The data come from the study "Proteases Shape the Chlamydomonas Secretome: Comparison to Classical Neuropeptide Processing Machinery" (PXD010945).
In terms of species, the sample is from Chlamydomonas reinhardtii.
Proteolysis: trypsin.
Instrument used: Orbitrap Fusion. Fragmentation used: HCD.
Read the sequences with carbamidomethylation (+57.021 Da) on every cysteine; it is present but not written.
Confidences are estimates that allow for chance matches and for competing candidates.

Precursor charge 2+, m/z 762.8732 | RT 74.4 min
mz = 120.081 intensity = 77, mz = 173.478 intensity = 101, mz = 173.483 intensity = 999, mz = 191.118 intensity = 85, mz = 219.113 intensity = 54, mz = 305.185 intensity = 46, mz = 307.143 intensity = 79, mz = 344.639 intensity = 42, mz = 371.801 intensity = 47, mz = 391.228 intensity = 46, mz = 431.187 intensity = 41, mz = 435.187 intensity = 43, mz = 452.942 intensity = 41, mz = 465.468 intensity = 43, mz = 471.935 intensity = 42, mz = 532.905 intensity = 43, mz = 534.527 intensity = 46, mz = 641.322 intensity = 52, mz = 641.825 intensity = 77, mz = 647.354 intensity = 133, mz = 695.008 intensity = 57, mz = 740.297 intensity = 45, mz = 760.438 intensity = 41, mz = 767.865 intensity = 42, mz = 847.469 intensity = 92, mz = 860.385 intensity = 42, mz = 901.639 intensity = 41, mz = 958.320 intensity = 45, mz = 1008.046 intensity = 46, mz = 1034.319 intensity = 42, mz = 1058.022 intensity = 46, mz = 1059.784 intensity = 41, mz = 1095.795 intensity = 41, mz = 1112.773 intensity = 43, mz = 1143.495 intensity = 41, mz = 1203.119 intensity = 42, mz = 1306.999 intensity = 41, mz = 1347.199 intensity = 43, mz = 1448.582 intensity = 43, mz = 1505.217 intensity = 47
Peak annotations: y2 +CK (307.143) | y6 (647.354) | y7 +I (760.438) | y8 +S (847.469) | b2 +FA (219.113) | b4 +TD (435.187) | b8-18 (860.385) | a2 (191.118) | imm F (120.081)
Peptide: FATDNESIGAVICK
ID confidence: 0.90
Molecular formula: C65H105N17O23S
Monoisotopic mass: 1523.7290 Da
Precursor mass error: +1.9 ppm
Cleavages seen: 6 of 13
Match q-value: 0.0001
Protein match: UspA domain-containing protein (CHLRE_12g542350v5, A8IXZ2)
Position in protein: 101-114
Organism: Chlamydomonas reinhardtii
Precursor neutral mass: 1523.732 Da
Stretches of unproven order: F1-A2, T3-D4, N5-E6, G9-I12, C13-K14